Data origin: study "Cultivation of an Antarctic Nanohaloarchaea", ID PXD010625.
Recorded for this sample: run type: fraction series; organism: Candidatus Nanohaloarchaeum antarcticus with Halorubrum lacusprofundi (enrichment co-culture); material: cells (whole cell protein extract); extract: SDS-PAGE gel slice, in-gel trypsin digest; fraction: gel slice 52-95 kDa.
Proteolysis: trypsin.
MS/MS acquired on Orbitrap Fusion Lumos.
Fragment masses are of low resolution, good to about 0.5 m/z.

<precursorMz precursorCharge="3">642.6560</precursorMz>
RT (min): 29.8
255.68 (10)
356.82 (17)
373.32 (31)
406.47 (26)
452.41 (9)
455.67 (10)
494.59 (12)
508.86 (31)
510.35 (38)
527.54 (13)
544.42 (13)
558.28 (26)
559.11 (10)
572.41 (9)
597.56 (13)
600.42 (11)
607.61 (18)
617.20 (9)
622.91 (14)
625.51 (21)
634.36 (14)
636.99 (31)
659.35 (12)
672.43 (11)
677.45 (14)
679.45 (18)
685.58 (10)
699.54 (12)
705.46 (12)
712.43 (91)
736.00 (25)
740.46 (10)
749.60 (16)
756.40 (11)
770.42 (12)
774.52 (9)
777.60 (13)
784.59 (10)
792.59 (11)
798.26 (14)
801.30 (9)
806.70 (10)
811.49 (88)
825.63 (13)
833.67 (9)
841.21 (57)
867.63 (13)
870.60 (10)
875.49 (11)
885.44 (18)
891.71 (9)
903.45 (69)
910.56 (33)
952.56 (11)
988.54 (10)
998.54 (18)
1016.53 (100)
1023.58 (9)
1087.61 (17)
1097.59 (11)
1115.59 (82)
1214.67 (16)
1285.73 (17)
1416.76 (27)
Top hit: EFERDPELVVAMHPTR
Certainty: 99%
Modified residues: none | Molecular formula: C84H132N24O26S | Intensity explained: 69% | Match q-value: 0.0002 | Measured neutral mass: 1924.946 Da | Residues whose order the peaks leave open: E1-F2, E3-D5, P14-R16
Assignments: 373.32 y3 | 510.35 y4 | 255.68 y4++ | 712.43 y6 | 356.82 y6++ | 811.49 y7 | 406.47 y7++ | 910.56 y8 | 1023.58 y9 | 625.51 y11++ | 825.63 y14++ | 677.45 b5 | 774.52 b6 | 903.45 b7 | 452.41 b7++ | 1016.53 b8 | 508.86 b8++ | 1115.59 b9 | 558.28 b9++ | 1214.67 b10 | 1285.73 b11 | 1416.76 b12 | 777.60 b13++ | 659.35 b5-H2O | 756.40 b6-H2O | 885.44 b7-H2O | 998.54 b8-H2O | 1097.59 b9-H2O | 634.36 b11-H2O++ | 867.63 b15-H2O++ | 875.49 a7 | 455.67 y8++ or y12+++ | 636.99 prec-H2O+++